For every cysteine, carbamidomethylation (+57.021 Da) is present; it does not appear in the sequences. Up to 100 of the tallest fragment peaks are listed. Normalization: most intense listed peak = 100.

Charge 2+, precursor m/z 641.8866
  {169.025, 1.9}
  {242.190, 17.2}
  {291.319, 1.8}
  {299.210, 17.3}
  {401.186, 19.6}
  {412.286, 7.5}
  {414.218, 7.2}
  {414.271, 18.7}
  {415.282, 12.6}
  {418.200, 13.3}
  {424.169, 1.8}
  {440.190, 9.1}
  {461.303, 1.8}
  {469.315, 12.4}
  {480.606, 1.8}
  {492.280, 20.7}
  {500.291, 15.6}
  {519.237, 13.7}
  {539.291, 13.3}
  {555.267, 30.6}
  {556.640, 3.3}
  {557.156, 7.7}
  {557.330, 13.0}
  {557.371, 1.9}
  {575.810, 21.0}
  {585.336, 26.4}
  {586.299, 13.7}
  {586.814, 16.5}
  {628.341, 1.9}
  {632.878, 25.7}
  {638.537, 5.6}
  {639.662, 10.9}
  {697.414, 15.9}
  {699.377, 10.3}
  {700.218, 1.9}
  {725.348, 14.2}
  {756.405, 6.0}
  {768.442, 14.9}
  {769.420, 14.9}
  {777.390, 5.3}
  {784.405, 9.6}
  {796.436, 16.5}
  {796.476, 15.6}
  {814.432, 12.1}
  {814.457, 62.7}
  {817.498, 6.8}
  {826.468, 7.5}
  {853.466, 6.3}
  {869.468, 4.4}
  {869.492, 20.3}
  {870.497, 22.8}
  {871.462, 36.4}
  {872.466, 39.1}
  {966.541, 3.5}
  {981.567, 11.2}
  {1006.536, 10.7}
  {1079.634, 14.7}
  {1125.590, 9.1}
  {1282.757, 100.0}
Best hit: IGLKGPMATPIGK
Estimated probability: 99%
Elemental formula: C58H103N15O15S
Theoretical neutral mass: 1281.7479 Da
Precursor error: +8.4 ppm
Protein: Isopropylmalate dehydrogenase-like domain-containing protein (CHLRE_02g143250v5, A0A2K3E3Z0)
Fragment annotation: precursor at 1282.757, y8 at 814.457, y9 iso1 at 872.466, y9 at 871.462, y12 2+ at 585.336, precursor-H2O 2+ at 632.878, b9 at 869.492, int(PMAT) at 401.186, y4 at 414.271, y3-H2O at 299.210, y8-H2O at 796.436, b7 at 697.414, y10 2+ at 500.291, b8 at 768.442, b11 at 1079.634, b5 at 469.315, y10-H2O at 981.567, y7-H2O at 699.377, b4 at 412.286, int(KGPM) at 414.218, y9-H2O at 853.466, b10 at 966.541

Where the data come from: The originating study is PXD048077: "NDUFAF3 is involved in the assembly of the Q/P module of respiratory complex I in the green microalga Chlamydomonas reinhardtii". The sample was obtained from Chlamydomonas reinhardtii. Experimental condition: material: purified mitochondria; extract: immunoprecipitation eluate. Peptides were generated by digestion with trypsin. The instrument in this experiment was Q Exactive.